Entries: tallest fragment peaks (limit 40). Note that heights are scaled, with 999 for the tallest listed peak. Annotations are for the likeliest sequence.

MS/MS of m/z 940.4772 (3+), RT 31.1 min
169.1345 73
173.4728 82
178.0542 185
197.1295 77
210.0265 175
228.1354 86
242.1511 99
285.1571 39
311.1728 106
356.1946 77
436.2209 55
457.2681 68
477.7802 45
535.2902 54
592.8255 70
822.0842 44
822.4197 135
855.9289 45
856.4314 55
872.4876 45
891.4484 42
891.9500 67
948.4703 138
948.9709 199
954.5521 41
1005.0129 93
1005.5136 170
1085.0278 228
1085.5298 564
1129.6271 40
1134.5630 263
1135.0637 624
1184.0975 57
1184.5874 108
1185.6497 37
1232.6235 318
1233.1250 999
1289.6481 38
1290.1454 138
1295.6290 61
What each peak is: 242.1511 = b3; 285.1571 = internal-GIN; 311.1728 = internal-NPV; 356.1946 = b4; 436.2209 = b5-NH3; 477.7802 = y8++; 535.2902 = b6-NH3; 592.8255 = y10++; 855.9289 = y14++; 856.4314 = y14++ iso1; 891.4484 = y15++; 891.9500 = y15++ iso1; 948.4703 = y16++; 948.9709 = y16++ iso1; 954.5521 = y8; 1005.0129 = y17++; 1005.5136 = y17++ iso1; 1085.0278 = y18++; 1085.5298 = y18++ iso1; 1134.5630 = y19++; 1135.0637 = y19++ iso1; 1184.0975 = y20++; 1232.6235 = y21++; 1289.6481 = y22++
Best match: AGINPVVC[+57.0215]INAFYTDTEPEINAVRR
How sure: 90%
Modifications: carbamidomethylation on C8
Error: +0.9 ppm
Share of listed intensity explained: 60%
Cleavages seen: 11 of 24
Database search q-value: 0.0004
Protein: Formate--tetrahydrofolate ligase (ftsH, Q1PUK7)
Residues: 400-424
Measured neutral mass: 2818.410 Da
Residues whose order the peaks leave open: A1-I3, F12-D15, T16-E17, P18-R25

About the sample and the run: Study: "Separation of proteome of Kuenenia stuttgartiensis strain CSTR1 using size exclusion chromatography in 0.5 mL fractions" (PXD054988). The sample was taken from Candidatus Kuenenia stuttgartensis. Cell extract of the anammox bacterium Kuenenia stuttgartiensis strain CSTR1 was separated by size exclusion chromatography into 0.5 mL fractions. Each fraction and the crude extract were analysed by shotgun proteomics to map protein elution profiles. Sample details: run type: fraction series; strain: CSTR1; material: cell extract; extract: size exclusion fraction F4 (0.5 mL); fraction: F4. Protease: trypsin. The spectra come from Orbitrap Fusion, and fragmentation was by HCD.